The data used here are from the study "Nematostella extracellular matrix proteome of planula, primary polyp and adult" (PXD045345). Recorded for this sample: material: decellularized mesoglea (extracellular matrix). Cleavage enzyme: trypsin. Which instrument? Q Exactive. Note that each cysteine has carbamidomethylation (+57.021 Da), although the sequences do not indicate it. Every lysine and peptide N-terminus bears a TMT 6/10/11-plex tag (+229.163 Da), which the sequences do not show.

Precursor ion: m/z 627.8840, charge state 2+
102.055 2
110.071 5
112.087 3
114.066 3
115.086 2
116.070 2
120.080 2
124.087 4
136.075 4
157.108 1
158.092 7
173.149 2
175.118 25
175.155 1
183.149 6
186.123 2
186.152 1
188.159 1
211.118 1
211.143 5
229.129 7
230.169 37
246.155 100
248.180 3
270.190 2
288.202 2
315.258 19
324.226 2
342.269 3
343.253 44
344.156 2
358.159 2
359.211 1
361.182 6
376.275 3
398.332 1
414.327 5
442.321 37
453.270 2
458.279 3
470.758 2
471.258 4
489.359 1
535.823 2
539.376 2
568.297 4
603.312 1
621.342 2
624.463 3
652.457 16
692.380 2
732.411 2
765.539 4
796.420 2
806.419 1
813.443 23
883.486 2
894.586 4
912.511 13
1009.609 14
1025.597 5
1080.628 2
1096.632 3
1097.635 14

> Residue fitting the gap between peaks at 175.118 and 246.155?
Gap 71.037: alanine (A), residue mass 71.037.

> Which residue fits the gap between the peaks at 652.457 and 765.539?
Between the peaks lies a gap of 113.082, matching leucine or isoleucine (L/I), for which the residue mass is 113.084.

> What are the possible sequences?
IVPIIEDAR
Probability: 99%
Alternative assignments: none close

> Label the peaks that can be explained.
y2 246.155, b1 343.253, b2 442.321, cleaved tag 230.169, y1 175.118, y7 813.443, a1 315.258, b4 652.457, b7 1009.609, y8 912.511, y2-NH3 229.129, y1-NH3 158.092, y3 361.182, PI-CO internal 183.149, PI internal 211.143, a2 414.327, PIIED internal 568.297, b5 765.539, b6 894.586, a4 624.463, immonium R-NH3 112.087, immonium E 102.055, PII internal 324.226, y7-NH3 796.420, IED internal 358.159, b3 539.376, y3-NH3 344.156, PIIE internal 453.270, y5 603.312, y1-H2O 157.108

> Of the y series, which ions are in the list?
y1, y2, y3, y5, y7 and y8.

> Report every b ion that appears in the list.
b1, b2, b3, b4, b5, b6 and b7.

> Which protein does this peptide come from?
rRNA 2'-O-methyltransferase fibrillarin (NEMVEDRAFT_v1g186929, A7S8G2), residues 188 to 196.